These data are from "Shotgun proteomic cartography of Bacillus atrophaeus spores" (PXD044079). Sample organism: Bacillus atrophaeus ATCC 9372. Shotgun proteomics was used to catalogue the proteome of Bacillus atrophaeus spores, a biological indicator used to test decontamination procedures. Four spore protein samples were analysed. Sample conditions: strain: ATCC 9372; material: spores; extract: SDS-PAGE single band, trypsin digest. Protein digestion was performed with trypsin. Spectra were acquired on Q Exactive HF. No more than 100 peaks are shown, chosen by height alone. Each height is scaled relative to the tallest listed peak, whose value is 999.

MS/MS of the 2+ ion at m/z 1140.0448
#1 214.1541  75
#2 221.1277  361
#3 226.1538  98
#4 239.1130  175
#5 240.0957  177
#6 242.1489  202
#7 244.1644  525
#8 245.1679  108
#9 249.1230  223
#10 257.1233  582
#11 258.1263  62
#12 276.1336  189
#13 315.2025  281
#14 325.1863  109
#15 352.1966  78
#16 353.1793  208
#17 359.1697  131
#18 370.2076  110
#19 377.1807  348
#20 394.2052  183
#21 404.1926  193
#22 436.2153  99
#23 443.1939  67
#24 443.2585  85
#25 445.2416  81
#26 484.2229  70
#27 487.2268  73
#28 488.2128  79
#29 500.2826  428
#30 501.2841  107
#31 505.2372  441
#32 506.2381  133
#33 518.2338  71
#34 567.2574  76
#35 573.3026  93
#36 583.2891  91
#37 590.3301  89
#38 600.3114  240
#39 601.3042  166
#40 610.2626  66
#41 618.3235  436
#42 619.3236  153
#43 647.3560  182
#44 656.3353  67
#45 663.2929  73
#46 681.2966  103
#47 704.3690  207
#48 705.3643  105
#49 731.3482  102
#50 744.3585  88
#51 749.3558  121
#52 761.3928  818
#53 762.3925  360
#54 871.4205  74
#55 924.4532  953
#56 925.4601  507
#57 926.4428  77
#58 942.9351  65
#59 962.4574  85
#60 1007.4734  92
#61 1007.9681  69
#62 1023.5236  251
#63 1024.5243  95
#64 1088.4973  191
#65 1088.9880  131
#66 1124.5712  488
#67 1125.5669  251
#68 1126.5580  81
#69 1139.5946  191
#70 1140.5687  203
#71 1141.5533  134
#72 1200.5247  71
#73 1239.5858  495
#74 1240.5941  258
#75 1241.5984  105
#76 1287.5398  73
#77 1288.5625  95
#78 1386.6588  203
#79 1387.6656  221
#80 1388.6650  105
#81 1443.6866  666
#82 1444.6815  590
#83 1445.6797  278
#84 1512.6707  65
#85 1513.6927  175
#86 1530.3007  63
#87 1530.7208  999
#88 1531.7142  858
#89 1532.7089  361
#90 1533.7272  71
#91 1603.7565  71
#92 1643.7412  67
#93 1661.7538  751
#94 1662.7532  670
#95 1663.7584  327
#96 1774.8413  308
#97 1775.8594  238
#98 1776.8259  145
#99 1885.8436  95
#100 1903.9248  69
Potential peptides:
1. TFQQLMSGFDTVYGGFGQAPK (prob. 0.99)
Elemental formula: C104H151N25O31S
Monoisotopic mass: 2278.0729 Da
Precursor mass error: +1.0 ppm
Cleavages seen: 18 of 20
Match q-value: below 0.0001
Neutral mass: 2278.075 Da
Residues the ladder does not order: T1-F2, P20-K21
Marked peaks:
244.1644,y2
315.2025,y3
443.2585,y4
500.2826,y5
647.3560,y6
704.3690,y7
761.3928,y8
924.4532,y9
1023.5236,y10
1124.5712,y11
1239.5858,y12
1386.6588,y13
1443.6866,y14
1530.7208,y15
1661.7538,y16
1774.8413,y17
249.1230,b2
377.1807,b3
505.2372,b4
618.3235,b5
749.3558,b6
226.1538,y2-H2O
744.3585,y8-NH3
1513.6927,y15-NH3
1643.7412,y16-H2O
1007.4734,y19-NH3²⁺
359.1697,b3-H2O
487.2268,b4-H2O
488.2128,b4-NH3
600.3114,b5-H2O
601.3042,b5-NH3
731.3482,b6-H2O
221.1277,a2
590.3301,a5
214.1541,int. QL-CO
242.1489,int. QL
257.1233,int. QQ
276.1336,int. FQ
370.2076,int. QQL
404.1926,int. FQQ
245.1679,y2 iso1
258.1263,int. QQ iso1
501.2841,y5 iso1
506.2381,b4 iso1
619.3236,b5 iso1
762.3925,y8 iso1
925.4601,y9 iso1
1007.9681,y19-NH3²⁺ iso1
1024.5243,y10 iso1
1125.5669,y11 iso1
1240.5941,y12 iso1
1241.5984,y12 iso2
1387.6656,y13 iso1
1388.6650,y13 iso2
1444.6815,y14 iso1
1445.6797,y14 iso2
1531.7142,y15 iso1
1532.7089,y15 iso2
1662.7532,y16 iso1
1663.7584,y16 iso2
1775.8594,y17 iso1